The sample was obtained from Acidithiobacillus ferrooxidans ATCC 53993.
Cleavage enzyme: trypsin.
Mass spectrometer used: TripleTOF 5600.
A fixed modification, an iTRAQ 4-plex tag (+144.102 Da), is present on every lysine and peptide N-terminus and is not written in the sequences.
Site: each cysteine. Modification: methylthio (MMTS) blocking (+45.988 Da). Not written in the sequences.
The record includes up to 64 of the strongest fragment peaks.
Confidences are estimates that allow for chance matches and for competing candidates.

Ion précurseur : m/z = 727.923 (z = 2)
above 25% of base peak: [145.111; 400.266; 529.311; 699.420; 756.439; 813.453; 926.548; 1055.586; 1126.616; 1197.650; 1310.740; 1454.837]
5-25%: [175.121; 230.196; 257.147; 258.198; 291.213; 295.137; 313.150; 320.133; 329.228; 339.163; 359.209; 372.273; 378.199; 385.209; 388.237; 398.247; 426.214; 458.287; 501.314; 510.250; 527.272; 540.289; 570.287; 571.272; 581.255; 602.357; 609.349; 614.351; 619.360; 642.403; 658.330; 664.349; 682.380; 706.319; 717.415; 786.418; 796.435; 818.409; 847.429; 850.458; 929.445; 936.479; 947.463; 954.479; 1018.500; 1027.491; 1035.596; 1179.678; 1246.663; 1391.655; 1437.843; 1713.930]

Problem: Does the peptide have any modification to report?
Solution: No, none to report.

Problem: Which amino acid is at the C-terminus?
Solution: The residue is arginine (R).

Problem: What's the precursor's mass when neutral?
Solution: Take the m/z, subtract 1.00728, multiply what remains by 2, and you get 1453.831 Da.

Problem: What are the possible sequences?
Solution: IAAELNPGSAIVR
Confidence: very high, 99%

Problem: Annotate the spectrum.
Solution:
1197.65	y12
699.42	y7
926.55	y9
1126.62	y11
529.31	b4
813.45	y8
1055.59	y10
400.27	b3
756.44	b6
145.11	tag ion
258.20	b1
501.31	a4
642.40	b5
329.23	b2
796.44	y8-NH3
313.15	internal PGSA
230.20	a1
682.38	y7-NH3
175.12	y1
372.27	a3
602.36	y6
385.21	internal AAEL